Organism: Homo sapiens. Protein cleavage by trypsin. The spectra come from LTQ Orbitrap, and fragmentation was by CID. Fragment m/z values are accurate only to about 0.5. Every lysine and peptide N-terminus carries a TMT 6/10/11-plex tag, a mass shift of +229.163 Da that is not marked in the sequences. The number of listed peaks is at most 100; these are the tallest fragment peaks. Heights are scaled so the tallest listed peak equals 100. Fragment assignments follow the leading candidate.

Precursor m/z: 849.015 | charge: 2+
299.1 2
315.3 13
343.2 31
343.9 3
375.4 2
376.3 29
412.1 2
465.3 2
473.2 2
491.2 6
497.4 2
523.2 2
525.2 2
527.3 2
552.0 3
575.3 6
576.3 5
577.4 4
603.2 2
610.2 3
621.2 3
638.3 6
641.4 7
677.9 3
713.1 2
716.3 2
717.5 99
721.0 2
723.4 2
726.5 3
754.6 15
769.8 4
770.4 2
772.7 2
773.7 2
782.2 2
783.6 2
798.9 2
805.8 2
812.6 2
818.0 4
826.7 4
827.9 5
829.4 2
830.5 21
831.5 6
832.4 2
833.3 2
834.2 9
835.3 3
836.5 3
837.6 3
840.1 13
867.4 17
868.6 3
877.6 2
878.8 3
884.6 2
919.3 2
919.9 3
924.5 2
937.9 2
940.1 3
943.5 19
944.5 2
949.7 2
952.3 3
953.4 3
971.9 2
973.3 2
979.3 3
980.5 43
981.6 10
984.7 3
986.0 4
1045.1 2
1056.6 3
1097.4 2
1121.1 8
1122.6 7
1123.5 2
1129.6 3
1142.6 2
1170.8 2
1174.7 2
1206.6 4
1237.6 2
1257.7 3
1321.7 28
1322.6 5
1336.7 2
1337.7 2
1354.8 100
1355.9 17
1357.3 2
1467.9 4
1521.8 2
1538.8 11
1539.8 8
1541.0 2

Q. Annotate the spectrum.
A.
a1: 315.3
b1: 343.2
y1: 376.3
y2-H2O: 473.2
y2: 491.2
b3: 527.3
b4: 641.4
y10(2+): 677.9
y4: 717.5
a5: 726.5
b5: 754.6
y5: 830.5
y5 M+1: 831.5
parent-H2O(2+): 840.1
b6: 867.4
y6: 943.5
y6 M+1: 944.5
b7: 980.5
b7 M+1: 981.6
y7: 1056.6
y8: 1170.8
b9: 1206.6
y9: 1257.7
b10: 1321.7
b10 M+1: 1322.6
y10-H2O: 1336.7
y10: 1354.8
y10 M+1: 1355.9

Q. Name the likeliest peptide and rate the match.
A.
  IPSNILLPEDK [near certain]